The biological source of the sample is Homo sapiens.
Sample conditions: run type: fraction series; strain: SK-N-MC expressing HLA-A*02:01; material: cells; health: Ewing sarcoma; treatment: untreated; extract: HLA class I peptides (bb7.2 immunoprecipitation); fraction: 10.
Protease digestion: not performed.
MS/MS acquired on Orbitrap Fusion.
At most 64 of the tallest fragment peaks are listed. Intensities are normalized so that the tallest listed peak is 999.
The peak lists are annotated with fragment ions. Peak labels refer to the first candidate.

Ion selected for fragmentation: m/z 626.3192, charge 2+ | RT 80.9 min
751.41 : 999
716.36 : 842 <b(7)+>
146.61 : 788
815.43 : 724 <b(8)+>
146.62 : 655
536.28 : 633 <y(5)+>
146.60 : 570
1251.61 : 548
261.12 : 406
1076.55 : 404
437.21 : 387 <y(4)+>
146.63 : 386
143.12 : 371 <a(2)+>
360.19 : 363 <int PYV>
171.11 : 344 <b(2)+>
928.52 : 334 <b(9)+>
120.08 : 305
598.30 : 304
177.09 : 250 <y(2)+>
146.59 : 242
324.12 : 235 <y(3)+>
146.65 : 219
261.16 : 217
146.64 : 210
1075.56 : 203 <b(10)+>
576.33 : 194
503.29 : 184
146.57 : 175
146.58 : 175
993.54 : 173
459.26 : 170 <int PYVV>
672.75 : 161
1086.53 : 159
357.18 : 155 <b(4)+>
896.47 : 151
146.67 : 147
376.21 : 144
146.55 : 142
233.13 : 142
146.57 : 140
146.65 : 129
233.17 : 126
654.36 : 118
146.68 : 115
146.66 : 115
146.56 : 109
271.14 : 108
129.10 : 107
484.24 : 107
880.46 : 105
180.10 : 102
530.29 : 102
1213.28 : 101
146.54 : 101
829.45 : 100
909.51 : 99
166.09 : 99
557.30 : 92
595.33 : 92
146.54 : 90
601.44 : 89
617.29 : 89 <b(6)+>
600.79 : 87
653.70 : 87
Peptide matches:
1) AVADPYVVIM[Oxidation]SA (confident, 99%)
Precursor mass error: +1.7 ppm; From protein: Cleavage and polyadenylation specificity factor subunit 1 (CPSF1, Q10570); Taxon: Homo sapiens; Measured neutral mass: 1250.624 Da